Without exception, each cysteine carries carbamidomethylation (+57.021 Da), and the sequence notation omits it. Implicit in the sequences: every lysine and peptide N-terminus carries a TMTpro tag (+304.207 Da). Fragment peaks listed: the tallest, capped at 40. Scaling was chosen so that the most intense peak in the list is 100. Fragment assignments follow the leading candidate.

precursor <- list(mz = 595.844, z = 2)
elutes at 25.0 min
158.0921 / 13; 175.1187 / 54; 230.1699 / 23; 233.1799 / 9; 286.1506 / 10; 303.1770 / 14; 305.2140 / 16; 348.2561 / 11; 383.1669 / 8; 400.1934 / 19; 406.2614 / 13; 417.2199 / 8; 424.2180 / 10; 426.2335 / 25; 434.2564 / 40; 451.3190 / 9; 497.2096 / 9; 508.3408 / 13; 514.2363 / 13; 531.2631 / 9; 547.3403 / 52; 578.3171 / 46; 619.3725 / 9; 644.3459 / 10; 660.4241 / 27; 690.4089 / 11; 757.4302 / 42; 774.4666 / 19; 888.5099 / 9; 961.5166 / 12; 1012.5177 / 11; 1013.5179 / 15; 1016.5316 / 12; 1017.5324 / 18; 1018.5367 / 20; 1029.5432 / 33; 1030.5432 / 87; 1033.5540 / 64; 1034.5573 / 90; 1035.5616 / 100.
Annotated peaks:
158.09,y1-NH3
175.12,y1
286.15,y2-NH3
303.18,y2
305.21,cleaved tag
400.19,y3-NH3
406.26,a1
417.22,y3
434.26,b1
514.24,y4-NH3
531.26,y4
547.34,b2
644.35,y5
660.42,b3
757.43,y6
774.47,b4
888.51,b5
Top candidate: ELLNNQR (very strong)
Modified residues: only the fixed ones
Chemical formula: C44[13C]7H88N14[15N]2O16
Theoretical neutral mass: 1189.6740 Da
From protein: SH3 and PX domain-containing protein 2B (Sh3pxd2b, M0RCP2)
Protein positions: 343-349
Precursor neutral mass: 1189.673 Da

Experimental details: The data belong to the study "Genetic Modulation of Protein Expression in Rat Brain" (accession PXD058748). The sample derives from Rattus norvegicus. The proteins underwent trypsin digestion. Instrument: Orbitrap Fusion (fragmentation by HCD).